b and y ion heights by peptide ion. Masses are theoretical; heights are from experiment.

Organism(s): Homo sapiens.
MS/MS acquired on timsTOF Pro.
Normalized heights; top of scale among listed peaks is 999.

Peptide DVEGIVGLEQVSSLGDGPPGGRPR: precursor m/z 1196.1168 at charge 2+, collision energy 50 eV
428.273; 220 "y3" | 485.294; 629 "y4" | 670.341; 480 "b7"
793.443; 999 "y8" | 1139.594; 503 "b11" | 1598.791; 244 "b16"

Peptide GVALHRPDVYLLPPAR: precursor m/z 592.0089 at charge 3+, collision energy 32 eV
343.209; 351 "y3" | 423.733; 999 "b8(2+)" | 440.262; 864 "y4"
473.267; 859 "b9(2+)" | 478.277; 384 "b5" | 553.346; 355 "y5"
554.799; 240 "b10(2+)" | 611.341; 817 "b11(2+)" | 634.378; 298 "b6"
648.875; 677 "y11(2+)" | 666.430; 605 "y6" | 667.883; 500 "b12(2+)"
717.404; 476 "y12(2+)" | 731.431; 211 "b7" | 773.946; 375 "y13(2+)"
809.465; 538 "y14(2+)" | 829.493; 178 "y7" | 846.458; 365 "b8"
928.561; 538 "y8" | 945.526; 183 "b9" | 1108.590; 279 "b10"
1140.641; 154 "y10" | 1221.674; 432 "b11" | 1334.758; 226 "b12"

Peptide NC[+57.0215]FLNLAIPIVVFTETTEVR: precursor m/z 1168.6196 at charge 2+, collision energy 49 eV
275.081; 724 "b2" | 422.149; 666 "b3" | 535.233; 799 "b4"
649.276; 691 "b5" | 734.368; 541 "y6" | 762.360; 591 "b6"
833.397; 866 "b7" | 835.416; 866 "y7" | 946.482; 150 "b8"
1390.758; 575 "y12" | 1503.842; 524 "y13" | 1574.879; 999 "y14"

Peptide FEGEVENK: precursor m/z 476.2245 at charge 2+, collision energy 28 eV
261.156; 487 "y2" | 277.118; 826 "b2" | 390.198; 685 "y3"
489.267; 595 "y4" | 618.309; 561 "y5" | 675.331; 999 "y6"
804.373; 850 "y7"

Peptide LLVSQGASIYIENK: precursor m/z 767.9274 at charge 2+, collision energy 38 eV
227.175; 52 "b2" | 413.276; 624 "b4" | 503.282; 647 "y4"
541.334; 347 "b5" | 598.356; 399 "b6" | 666.346; 375 "y5"
756.425; 404 "b8" | 779.430; 468 "y6" | 866.462; 323 "y7"
937.499; 381 "y8" | 994.520; 999 "y9" | 1032.572; 462 "b10"
1122.579; 375 "y10" | 1209.611; 624 "y11" | 1308.679; 208 "y12"

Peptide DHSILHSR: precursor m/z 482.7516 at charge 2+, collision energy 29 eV
253.093; 247 "b2" | 262.151; 500 "y2" | 340.125; 415 "b3"
399.210; 568 "y3" | 512.294; 363 "y4" | 566.293; 421 "b5"
625.378; 626 "y5" | 712.410; 999 "y6"

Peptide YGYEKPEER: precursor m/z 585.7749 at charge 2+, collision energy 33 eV
384.155; 367 "b3" | 513.198; 312 "b4" | 530.257; 999 "y4"
658.352; 552 "y5" | 787.394; 278 "y6" | 867.388; 236 "b7"
950.458; 557 "y7" | 1007.479; 409 "y8"

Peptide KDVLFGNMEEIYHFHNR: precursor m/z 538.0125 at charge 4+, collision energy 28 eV
426.221; 485 "y3" | 437.209; 732 "y6(2+)" | 456.282; 823 "b4"
493.751; 514 "y7(2+)" | 558.273; 654 "y8(2+)" | 573.289; 837 "y4"
622.794; 964 "y9(2+)" | 660.372; 577 "b6" | 688.314; 999 "y10(2+)"
710.348; 542 "y5" | 745.336; 450 "y11(2+)" | 774.414; 661 "b7"
847.381; 514 "y13(2+)" | 873.411; 422 "y6" | 986.495; 443 "y7"
1034.498; 429 "b9" | 1115.538; 394 "y8"

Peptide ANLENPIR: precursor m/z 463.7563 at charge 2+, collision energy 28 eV
288.203; 241 "y2" | 385.256; 573 "y3" | 499.299; 999 "y4"
628.341; 371 "y5" | 639.310; 283 "b6" | 741.425; 485 "y6"
752.394; 202 "b7" | 855.468; 199 "y7"

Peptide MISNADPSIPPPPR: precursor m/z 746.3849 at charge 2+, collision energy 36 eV
517.244; 400 "b5" | 563.330; 999 "y5" | 676.414; 548 "y6"
763.446; 354 "y7" | 860.499; 464 "y8" | 975.526; 387 "y9"
1247.638; 122 "y12"